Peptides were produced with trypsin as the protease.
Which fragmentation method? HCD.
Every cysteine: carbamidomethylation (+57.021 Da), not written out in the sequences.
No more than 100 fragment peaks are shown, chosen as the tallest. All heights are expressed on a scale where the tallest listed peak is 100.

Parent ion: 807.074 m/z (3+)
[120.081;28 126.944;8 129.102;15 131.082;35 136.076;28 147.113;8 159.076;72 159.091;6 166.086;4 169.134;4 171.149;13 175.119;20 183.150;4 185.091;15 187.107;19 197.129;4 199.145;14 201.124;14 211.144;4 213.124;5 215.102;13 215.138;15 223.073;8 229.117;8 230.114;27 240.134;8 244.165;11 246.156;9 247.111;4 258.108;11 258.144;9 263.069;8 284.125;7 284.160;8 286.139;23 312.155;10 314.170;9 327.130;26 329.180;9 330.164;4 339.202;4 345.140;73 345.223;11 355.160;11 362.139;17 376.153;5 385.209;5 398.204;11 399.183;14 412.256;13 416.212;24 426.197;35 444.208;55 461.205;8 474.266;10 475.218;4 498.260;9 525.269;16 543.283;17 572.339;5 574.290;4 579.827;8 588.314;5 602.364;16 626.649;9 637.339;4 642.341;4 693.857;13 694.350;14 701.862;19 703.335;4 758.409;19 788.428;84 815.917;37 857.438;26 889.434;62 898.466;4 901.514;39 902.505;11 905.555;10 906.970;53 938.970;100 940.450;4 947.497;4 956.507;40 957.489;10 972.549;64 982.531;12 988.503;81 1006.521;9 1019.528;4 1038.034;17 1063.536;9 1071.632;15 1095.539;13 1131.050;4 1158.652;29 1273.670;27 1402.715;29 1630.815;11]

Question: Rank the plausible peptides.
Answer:
1. SAADVVVM[+15.9949]DLEDSVAIGEKEVAR (99%)

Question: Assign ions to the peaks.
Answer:
  131.082 a2
  159.076 b2
  171.149 internal VV-CO
  175.119 y1
  187.107 internal SV
  199.145 internal VV
  201.124 internal DL-CO
  215.102 internal DV
  229.117 internal DL
  230.114 b3
  240.134 internal EK-H2O
  246.156 y2
  247.111 internal VM[+15.9949]
  258.108 internal AAD
  258.144 internal EK
  263.069 internal M[+15.9949]D
  286.139 internal ADV
  314.170 internal DVV
  327.130 b4-H2O
  345.140 b4
  345.223 y3
  362.139 internal VM[+15.9949]D
  376.153 internal M[+15.9949]DL
  385.209 internal ADVV
  416.212 a5
  426.197 b5-H2O
  444.208 b5
  461.205 internal VVM[+15.9949]D
  474.266 y4
  525.269 b6-H2O
  543.283 b6
  579.827 y11^2
  602.364 y5
  637.339 y12^2
  642.341 b7
  701.862 y13^2
  758.409 y14^2
  788.428 y7
  815.917 y15^2
  857.438 y16-CH4SO^2
  889.434 y16^2
  901.514 y8
  906.970 y17-CH4SO^2
  938.970 y17^2
  956.507 y18-CH4SO^2
  972.549 y9
  988.503 y18^2
  1038.034 y19^2
  1095.539 y20^2
  1158.652 y11
  1273.670 y12
  1402.715 y13
  1630.815 y15